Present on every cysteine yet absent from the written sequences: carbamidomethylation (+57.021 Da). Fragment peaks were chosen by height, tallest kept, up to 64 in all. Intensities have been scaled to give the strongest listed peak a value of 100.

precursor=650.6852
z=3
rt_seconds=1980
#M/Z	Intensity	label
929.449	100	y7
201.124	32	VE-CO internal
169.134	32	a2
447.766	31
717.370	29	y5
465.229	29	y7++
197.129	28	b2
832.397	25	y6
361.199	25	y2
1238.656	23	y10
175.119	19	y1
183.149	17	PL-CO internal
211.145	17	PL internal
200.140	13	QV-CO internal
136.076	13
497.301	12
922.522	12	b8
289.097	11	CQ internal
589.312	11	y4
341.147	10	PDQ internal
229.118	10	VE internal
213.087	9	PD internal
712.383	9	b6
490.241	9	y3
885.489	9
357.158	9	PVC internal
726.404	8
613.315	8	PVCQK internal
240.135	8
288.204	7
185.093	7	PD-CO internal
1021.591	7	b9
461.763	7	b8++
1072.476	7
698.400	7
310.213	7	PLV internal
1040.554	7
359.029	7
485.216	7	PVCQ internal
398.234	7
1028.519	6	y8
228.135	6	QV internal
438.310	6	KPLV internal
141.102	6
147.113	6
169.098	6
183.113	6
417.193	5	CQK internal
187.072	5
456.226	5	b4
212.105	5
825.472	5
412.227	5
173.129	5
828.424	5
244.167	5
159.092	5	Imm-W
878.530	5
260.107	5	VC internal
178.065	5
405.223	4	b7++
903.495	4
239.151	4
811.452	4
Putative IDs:
1) VPVCQKPLVPDQVEWR (prob. 99%)
Elemental formula: C88H140N24O24S; Explained intensity: 73%; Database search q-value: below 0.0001; Protein match: Vitellogenin A (VgA, A0A1L5LBJ0); Residues: 1281-1296; Precursor neutral mass: 1949.034 Da; Residues whose order the peaks leave open: V1-P2, V3-C4, Q5-K6

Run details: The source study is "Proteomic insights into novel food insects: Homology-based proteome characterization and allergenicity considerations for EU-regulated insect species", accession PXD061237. Recorded for this sample: material: dried whole insect powder. Peptides were produced with trypsin as the protease. Instrument used: Q Exactive HF.